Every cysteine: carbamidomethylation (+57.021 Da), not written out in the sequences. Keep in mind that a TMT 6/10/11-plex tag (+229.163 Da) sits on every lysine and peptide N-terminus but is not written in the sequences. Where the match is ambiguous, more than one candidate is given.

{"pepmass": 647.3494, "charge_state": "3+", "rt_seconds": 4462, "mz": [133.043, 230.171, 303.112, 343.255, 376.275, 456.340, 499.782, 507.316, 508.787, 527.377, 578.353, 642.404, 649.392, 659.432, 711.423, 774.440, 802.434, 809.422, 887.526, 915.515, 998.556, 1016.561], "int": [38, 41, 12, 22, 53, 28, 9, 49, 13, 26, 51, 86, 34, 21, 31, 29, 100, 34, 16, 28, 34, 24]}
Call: LLADCITVCAAM[Oxidation]K (99%)
Modifications: oxidation on M12
Calculated mass: 1939.0347 Da
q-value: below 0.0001
Labelled peaks: y1+ = 376.275 | b1+ = 343.255 | b2+ = 456.340 | b3+ = 527.377 | b4+ = 642.404 | b5+ = 802.434 | b6+ = 915.515 | b7+ = 1016.561 | b7-H2O+ = 998.556 | a5+ = 774.440 | a6+ = 887.526 | int(CAA) = 303.112 | immonium C(cam) = 133.043 | cleaved tag = 230.171

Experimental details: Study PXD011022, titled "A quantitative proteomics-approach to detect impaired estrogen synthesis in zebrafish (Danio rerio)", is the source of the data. Origin (species): Danio rerio. Experimental condition: material: testis; time: 21 days exposure. Proteolytic enzyme: trypsin. The mass spectrometer used for acquisition was Q Exactive.